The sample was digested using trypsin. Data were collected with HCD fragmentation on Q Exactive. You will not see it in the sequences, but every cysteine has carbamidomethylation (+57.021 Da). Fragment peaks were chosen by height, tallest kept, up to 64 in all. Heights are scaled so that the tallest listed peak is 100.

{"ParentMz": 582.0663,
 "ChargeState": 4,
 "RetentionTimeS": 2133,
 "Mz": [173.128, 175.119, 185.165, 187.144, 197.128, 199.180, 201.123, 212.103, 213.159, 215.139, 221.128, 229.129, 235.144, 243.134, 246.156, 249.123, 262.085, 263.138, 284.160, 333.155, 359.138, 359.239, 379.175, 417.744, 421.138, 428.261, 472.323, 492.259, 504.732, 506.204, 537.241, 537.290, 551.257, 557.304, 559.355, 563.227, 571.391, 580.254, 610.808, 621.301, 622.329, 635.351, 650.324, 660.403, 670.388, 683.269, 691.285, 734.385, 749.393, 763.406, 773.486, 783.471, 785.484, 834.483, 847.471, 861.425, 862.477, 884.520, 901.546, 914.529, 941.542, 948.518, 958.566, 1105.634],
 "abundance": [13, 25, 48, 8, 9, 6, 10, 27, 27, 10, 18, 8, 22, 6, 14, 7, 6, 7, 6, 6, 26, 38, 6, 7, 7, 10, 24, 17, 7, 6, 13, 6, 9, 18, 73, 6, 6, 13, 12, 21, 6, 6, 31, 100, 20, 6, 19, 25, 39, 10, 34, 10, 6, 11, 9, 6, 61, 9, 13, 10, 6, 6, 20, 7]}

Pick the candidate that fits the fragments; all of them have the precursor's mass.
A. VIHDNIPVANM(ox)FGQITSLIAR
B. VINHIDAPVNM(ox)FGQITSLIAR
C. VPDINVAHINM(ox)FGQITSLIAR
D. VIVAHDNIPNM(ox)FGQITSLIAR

Candidate D, VIVAHDNIPNM(ox)FGQITSLIAR. Matched fragment ions of the b and y series: 13 for A, 14 for B, 13 for C and 16 for D.

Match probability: 99%
Marked peaks:
173.128,int(SL-28)
175.119,y1
185.165,a2
187.144,int(IT-28)
197.128,int(IT-18)
201.123,int(SL)
212.103,int(PN)
213.159,b2
215.139,int(IT)
229.129,y2-17
246.156,y2
262.085,int(NM(ox))
333.155,int(FGQ)
359.138,int(PNM(ox))
359.239,y3
472.323,y4
506.204,int(PNM(ox)F)
537.290,b10^2+
559.355,y5
563.227,int(PNM(ox)FG)
610.808,b11^2+
635.351,b6
660.403,y6
691.285,int(PNM(ox)FGQ)
749.393,b7
773.486,y7
834.483,a8
862.477,b8
884.520,y8-17
901.546,y8
941.542,y9-17
958.566,y9
1105.634,y10